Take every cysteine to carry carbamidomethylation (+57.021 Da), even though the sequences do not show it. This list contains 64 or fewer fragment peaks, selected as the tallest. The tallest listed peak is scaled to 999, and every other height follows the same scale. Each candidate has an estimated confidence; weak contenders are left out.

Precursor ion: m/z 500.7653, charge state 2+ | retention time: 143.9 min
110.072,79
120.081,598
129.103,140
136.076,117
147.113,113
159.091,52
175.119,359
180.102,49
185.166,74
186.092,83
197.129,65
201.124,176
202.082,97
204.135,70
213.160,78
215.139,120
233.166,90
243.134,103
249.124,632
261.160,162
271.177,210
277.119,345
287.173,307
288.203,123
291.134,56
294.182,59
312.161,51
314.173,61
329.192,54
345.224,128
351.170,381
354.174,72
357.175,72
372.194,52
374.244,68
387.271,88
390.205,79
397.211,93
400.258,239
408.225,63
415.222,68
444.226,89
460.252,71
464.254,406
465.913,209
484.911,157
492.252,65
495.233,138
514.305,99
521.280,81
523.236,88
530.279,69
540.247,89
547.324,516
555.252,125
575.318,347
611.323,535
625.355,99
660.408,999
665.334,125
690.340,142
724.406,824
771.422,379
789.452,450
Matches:
1) FELFLM[Oxidation]GK 0.99
Formula: C48H73N9O12S
Calculated mass: 999.5099 Da
Share of listed intensity explained: 57%
Bonds covered: 6 of 7
Protein match: Lysine--tRNA ligase (BN1205_043580, B9Q018)
Location: 544-551
Species: Toxoplasma gondii
Peak assignments:
  147.113 y1
  204.135 y2
  351.170 y3
  464.254 y4
  611.323 y5
  724.406 y6
  277.119 b2
  390.205 b3
  129.103 y1-H2O
  287.173 y3-CH4SO
  400.258 y4-CH4SO
  547.324 y5-CH4SO
  660.408 y6-CH4SO
  789.452 y7-CH4SO
  372.194 b3-H2O
  249.124 a2
  492.252 precursor-NH3^2
  374.244 int(LFL)
  521.280 int(LFLM[Oxidation])
  120.081 imm(F)

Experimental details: Organisms in this study: Homo sapiens and Toxoplasma gondii RH. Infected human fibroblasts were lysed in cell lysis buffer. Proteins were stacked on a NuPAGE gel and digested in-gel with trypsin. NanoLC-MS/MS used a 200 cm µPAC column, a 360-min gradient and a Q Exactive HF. Sample conditions: strain: RH AP2XII-1 mAID / AP2XI-2 mAID; material: infected human foreskin fibroblast cells; genotype: AP2XII-1 and AP2XI-2 conditional double knockdown (auxin-inducible degron); treatment: indole-3-acetic acid (AP2 depletion); time: 48 h; medium: DMEM with 10% fetal bovine serum. Cleaved with trypsin. Acquired on Q Exactive HF.